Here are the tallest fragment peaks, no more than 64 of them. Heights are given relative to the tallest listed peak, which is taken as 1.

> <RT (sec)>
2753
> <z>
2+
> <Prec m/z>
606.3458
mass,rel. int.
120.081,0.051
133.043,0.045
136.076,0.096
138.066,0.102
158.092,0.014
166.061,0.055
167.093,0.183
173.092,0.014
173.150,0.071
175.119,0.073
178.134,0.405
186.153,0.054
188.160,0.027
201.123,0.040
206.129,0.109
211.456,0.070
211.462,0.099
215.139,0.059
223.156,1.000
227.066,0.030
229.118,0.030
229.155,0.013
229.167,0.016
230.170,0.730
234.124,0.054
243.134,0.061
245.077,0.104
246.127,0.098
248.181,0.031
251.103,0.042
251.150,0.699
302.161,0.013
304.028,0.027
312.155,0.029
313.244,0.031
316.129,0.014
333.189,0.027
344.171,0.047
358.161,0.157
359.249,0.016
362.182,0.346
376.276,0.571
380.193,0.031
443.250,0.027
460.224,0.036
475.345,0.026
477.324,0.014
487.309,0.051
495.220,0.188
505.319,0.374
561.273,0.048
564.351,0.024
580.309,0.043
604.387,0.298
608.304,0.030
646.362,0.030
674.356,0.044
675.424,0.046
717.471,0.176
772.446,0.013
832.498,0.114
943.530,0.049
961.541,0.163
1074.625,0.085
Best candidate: HLEDIVEK(+229.16)
Assignment confidence: very high, 99%
Mods: a TMT 6/10/11-plex tag on K8 | Matched intensity: 71% | Backbone bonds with an ion: 7 of 7 | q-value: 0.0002 | Neutral mass: 1210.677 Da | Order taken from the database: none
Labelled peaks:
376.276  y(1)
505.319  y(2)
604.387  y(3)
717.471  y(4)
832.498  y(5)
961.541  y(6)
1074.625  y(7)
251.150  b(2)
380.193  b(3)
495.220  b(4)
608.304  b(5)
359.249  y(1)-NH3
487.309  y(2)-H2O
943.530  y(6)-H2O
362.182  b(3)-H2O
223.156  a(2)
580.309  a(5)
201.123  int. DI-CO
215.139  int. LE-CO
227.066  int. ED-H2O
229.118  int. DI
243.134  int. LE
245.077  int. ED
358.161  int. LED
230.170  whole tag

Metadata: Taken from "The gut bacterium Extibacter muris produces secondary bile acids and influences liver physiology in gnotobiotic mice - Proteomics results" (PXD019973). Sample organism: Mus musculus. Recorded for this sample: material: liver. Proteolysis was carried out with trypsin. What were the spectra measured on? Q Exactive HF.